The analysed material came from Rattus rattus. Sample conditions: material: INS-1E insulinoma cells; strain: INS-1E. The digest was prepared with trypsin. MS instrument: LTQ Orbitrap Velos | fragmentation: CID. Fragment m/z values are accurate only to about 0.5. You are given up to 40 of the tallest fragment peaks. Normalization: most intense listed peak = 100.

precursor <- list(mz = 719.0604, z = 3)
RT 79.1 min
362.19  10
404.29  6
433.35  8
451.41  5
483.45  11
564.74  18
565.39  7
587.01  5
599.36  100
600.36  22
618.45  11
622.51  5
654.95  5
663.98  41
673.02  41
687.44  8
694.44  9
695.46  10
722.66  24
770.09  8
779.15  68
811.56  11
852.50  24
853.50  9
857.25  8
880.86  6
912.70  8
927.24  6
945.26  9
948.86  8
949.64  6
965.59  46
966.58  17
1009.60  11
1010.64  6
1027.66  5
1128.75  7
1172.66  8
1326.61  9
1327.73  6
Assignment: (+304.21)-QNASFLYDTVLPVVER
Chance of being right: 0.99
Modified residues: an iTRAQ 8-plex tag on the N-terminus; Calculated monoisotopic mass: 2154.1628 Da; Error: -1.6 ppm; Cleavages seen: 9 of 15; Protein: Exocyst complex component 8 (Exoc8, O54924); Residues: 667-682
Assignments:
- y5, 599.36
- b11^2, 779.15
- b6, 965.59
- b9-18^2, 663.98
- b9^2, 673.02
- b5, 852.50
- b10^2, 722.66
- b6+i, 966.58
- b6^2, 483.45
- y7, 811.56
- y9-18, 1009.60
- b3, 618.45
- y6-17, 695.46
- y6-18, 694.44
- b5+i, 853.50
- y10-18, 1172.66
- b1, 433.35
- b4-18, 687.44
- y8, 912.70
- b7, 1128.75
- y9, 1027.66
- y10-18^2, 587.01
- b8^2, 622.51